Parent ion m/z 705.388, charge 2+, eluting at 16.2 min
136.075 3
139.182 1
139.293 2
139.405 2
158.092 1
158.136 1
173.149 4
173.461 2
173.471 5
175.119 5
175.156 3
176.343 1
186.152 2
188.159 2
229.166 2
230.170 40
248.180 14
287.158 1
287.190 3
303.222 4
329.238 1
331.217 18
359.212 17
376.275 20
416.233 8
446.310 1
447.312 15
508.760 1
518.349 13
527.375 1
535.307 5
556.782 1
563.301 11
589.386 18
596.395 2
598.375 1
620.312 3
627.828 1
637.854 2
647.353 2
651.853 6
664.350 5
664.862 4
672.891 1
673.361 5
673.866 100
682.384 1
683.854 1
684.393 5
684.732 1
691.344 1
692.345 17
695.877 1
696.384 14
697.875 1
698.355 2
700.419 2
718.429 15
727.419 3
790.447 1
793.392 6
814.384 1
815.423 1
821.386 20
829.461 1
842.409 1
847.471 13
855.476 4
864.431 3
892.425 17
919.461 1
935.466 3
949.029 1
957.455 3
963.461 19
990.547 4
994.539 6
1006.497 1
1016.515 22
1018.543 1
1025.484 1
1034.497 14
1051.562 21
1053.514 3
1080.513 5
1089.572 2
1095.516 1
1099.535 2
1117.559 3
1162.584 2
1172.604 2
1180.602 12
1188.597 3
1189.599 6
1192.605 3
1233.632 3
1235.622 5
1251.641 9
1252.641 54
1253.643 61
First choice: [TMT6plex]-EGFEEAAAK[TMT6plex]
Assignment confidence: high, 99%
PTMs: a TMT 6/10/11-plex tag on the N-terminus and a TMT 6/10/11-plex tag on K9
Explained intensity: 45%
Backbone bonds with an ion: 8 of 8
From protein: Glycerol-3-phosphate O-acyltransferase-like protein (CTHT_0041240, G0SA73)
Species: Chaetomium thermophilum
Precursor neutral mass: 1408.761 Da
Residues the ladder does not order: none
Explained peaks: 230.170: intact tag, 331.217: a1, 359.212: b1, 376.275: y1, 416.233: b2, 447.312: y2, 518.349: y3, 535.307: a3, 563.301: b3, 589.386: y4, 664.350: a4, 692.345: b4, 696.384: prec-18^2, 700.419: y5-18, 718.429: y5, 793.392: a5, 821.386: b5, 829.461: y6-18, 847.471: y6, 864.431: a6, 892.425: b6, 935.466: a7, 963.461: b7, 994.539: y7, 1006.497: a8, 1034.497: b8, 1051.562: y8
Apparently also in the isolation window: [TMT6plex]-TPGLEQYAM[Oxidation]R (2+), giving 175.119: y1, 598.375: b4, 727.419: b5, 855.476: b6, 1018.543: b7, 1080.513: y9, 1089.572: b8

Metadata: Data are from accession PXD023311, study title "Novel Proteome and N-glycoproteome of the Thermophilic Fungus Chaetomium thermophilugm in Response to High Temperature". Species of origin: Thermochaetoides thermophila. The sample: strain: CGMCC 3.17990; material: mycelium; medium: CCM medium; time: 3 days growth; temperature: 30, 50 and 55 °C mixed in one TMT set; fraction: 3. Protein digestion was performed with trypsin. Recorded with HCD fragmentation (instrument: Q Exactive Plus).